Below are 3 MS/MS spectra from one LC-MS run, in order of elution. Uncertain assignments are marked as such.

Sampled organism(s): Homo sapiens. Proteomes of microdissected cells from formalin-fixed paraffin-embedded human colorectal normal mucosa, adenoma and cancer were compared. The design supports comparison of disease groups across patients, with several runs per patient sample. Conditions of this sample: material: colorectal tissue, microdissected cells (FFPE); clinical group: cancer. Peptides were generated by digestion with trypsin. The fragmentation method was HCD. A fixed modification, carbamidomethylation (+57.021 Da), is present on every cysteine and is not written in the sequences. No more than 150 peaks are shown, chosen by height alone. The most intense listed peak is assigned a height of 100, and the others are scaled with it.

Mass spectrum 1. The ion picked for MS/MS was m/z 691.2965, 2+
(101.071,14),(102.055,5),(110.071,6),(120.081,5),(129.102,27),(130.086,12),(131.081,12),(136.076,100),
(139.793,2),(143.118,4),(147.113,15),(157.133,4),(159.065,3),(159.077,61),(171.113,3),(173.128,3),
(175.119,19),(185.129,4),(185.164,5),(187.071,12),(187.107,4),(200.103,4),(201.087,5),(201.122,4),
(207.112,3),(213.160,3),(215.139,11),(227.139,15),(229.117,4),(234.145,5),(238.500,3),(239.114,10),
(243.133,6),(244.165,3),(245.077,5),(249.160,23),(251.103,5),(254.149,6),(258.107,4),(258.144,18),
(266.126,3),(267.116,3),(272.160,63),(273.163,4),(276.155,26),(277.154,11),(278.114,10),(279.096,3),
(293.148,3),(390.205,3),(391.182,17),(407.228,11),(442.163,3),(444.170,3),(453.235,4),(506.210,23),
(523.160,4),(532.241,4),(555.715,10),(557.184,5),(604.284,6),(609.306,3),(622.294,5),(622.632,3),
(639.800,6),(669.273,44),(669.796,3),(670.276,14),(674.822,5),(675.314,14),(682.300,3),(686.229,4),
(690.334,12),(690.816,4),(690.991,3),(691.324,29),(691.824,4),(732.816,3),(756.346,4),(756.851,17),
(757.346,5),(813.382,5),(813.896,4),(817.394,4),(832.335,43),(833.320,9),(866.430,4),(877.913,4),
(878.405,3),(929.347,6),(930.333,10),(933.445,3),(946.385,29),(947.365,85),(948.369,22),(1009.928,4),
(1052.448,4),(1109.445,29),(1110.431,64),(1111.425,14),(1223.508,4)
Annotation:
147.11 → y1 +K
276.16 → y2 +E
391.18 → y3 +D
506.21 → y4 +D
669.27 → y5 +Y
832.34 → y6 +Y
947.37 → y7 +N(deam)
1110.43 → y8 +Y
555.72 → y8++
1223.51 → y9 +L
159.08 → b2 +TG
272.16 → b3 +L
129.10 → y1-H2O
130.09 → y1-NH3
258.14 → y2-H2O
929.35 → y7-H2O
930.33 → y7-NH3
254.15 → b3-H2O
532.24 → b5-H2O
131.08 → a2
244.17 → a3
143.12 → internal GL-CO
171.11 → internal GL
245.08 → internal DE
249.16 → internal LY-CO
251.10 → internal YN(deam)-CO
277.15 → internal LY
279.10 → internal YN(deam)
442.16 → internal YN(deam)Y
557.18 → internal N(deam)YYD
102.06 → E immonium
136.08 → Y immonium
273.16 → b3 isotope
670.28 → y5 isotope
948.37 → y7 isotope
1111.43 → y8 isotope
Peptide candidates:
  TGLYN(deam)YYDDEK: 99%
Share of listed intensity explained: 64%
Bonds covered: 9 of 10

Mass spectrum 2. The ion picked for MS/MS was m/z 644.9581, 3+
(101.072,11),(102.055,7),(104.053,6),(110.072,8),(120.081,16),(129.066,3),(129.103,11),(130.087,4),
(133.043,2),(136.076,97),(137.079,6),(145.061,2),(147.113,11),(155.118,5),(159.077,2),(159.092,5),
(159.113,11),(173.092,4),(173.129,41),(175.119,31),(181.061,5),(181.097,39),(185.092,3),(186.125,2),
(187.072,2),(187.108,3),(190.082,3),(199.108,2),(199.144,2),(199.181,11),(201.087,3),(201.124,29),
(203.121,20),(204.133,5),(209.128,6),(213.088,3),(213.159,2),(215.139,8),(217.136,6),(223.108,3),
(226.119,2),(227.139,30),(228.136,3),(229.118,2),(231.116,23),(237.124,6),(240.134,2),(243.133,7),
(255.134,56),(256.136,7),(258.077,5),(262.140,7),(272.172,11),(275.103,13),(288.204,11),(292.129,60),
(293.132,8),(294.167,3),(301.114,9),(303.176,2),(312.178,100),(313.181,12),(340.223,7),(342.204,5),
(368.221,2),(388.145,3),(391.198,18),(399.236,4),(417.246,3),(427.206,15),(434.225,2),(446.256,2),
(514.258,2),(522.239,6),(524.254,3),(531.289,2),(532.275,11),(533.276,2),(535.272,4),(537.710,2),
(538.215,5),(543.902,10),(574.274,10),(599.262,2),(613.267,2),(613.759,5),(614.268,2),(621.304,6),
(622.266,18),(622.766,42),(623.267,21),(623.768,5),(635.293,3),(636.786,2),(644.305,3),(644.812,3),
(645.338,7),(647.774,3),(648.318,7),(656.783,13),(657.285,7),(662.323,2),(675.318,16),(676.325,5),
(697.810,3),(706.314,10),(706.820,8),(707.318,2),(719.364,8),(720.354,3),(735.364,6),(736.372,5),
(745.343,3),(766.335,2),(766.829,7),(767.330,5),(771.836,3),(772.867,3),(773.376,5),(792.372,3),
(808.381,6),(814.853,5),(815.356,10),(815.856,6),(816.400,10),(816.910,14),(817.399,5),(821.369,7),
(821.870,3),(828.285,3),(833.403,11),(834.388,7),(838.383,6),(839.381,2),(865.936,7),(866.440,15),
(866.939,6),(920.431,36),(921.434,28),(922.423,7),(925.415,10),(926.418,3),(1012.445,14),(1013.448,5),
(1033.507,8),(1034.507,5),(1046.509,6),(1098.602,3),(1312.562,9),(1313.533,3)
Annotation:
175.12 → y1 +R
312.18 → y2 +H
427.21 → y3 +D
574.27 → y4 +F
675.32 → y5 +T
838.38 → y6 +Y
925.42 → y7 +S
1012.45 → y8 +S
599.26 → y10++ +GQ
1312.56 → y11 +N(deam)
656.78 → y11++
706.31 → y12++ +V
771.84 → y13++ +M
821.37 → y14++ +V
292.13 → b2 +YQ
391.20 → b3 +V
522.24 → b4 +M
621.30 → b5 +V
294.17 → y2-H2O
647.77 → y11-H2O++
697.81 → y12-NH3++
275.10 → b2-NH3
301.11 → internal N(deam)GQ
388.15 → internal N(deam)GQS
101.07 → Q immonium
104.05 → M immonium
110.07 → H immonium
120.08 → F immonium
136.08 → Y immonium
137.08 → Y immonium isotope
293.13 → b2 isotope
313.18 → y2 isotope
657.29 → y11++ isotope
676.33 → y5 isotope
706.82 → y12++ isotope
707.32 → y12++ 2nd isotope
821.87 → y14++ isotope
839.38 → y6 isotope
926.42 → y7 isotope
1013.45 → y8 isotope
Peptide candidates:
  YQVMVN(deam)GQSSYTFDHR: 75%
  YQVMVNGQ(deam)SSYTFDHR: 25%
The site of the modification is ambiguous.

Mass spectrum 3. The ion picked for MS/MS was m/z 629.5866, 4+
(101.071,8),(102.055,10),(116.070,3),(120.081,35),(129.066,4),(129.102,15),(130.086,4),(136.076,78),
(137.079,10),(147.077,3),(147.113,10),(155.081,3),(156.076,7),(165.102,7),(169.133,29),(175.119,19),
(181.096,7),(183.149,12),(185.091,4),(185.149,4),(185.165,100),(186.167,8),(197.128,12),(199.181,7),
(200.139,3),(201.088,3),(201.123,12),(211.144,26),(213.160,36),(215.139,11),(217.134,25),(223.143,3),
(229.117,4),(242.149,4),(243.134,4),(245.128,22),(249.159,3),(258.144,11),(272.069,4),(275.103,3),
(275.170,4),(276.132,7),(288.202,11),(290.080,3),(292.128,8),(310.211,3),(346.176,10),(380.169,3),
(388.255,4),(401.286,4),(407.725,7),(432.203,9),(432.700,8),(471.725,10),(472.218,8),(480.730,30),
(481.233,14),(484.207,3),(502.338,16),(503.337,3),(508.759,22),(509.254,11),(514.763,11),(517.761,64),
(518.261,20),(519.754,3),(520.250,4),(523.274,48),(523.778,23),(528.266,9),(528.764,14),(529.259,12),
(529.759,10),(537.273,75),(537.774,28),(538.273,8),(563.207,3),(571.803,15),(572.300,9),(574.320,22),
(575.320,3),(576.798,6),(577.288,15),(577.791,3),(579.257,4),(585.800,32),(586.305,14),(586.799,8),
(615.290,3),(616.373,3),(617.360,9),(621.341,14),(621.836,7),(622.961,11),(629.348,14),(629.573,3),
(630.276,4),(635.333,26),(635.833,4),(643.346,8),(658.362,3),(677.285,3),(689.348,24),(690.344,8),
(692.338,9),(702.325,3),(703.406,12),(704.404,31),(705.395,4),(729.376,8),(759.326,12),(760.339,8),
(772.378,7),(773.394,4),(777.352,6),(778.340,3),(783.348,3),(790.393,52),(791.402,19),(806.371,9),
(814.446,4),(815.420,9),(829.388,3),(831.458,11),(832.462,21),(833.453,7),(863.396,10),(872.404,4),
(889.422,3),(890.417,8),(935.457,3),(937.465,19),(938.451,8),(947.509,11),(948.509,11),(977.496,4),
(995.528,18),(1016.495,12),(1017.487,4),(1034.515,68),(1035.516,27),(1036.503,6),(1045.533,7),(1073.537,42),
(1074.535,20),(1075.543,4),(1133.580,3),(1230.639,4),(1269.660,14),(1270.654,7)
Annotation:
147.11 → y1 +K
275.17 → y2 +Q
388.26 → y3 +I
574.32 → y5 +GE
689.35 → y6 +N(deam)
790.39 → y7 +T
937.47 → y8 +F
1034.52 → y9 +P
517.76 → y9++
1133.58 → y10 +V
1230.64 → y11 +P
213.16 → b2 +VI
310.21 → b3 +P
643.35 → b12++
129.10 → y1-H2O
130.09 → y1-NH3
258.14 → y2-NH3
772.38 → y7-H2O
508.76 → y9-H2O++
773.39 → b7-H2O
185.17 → a2
346.18 → internal PFT
692.34 → internal PSQEHL
101.07 → Q immonium
102.06 → E immonium
120.08 → F immonium
186.17 → a2 isotope
518.26 → y9++ isotope
575.32 → y5 isotope
791.40 → y7 isotope
1035.52 → y9 isotope
Peptide candidates:
  VIPSQEHLNGPLPVPFTN(deam)GEIQK: 99%
Share of listed intensity explained: 33%
Bonds covered: 12 of 22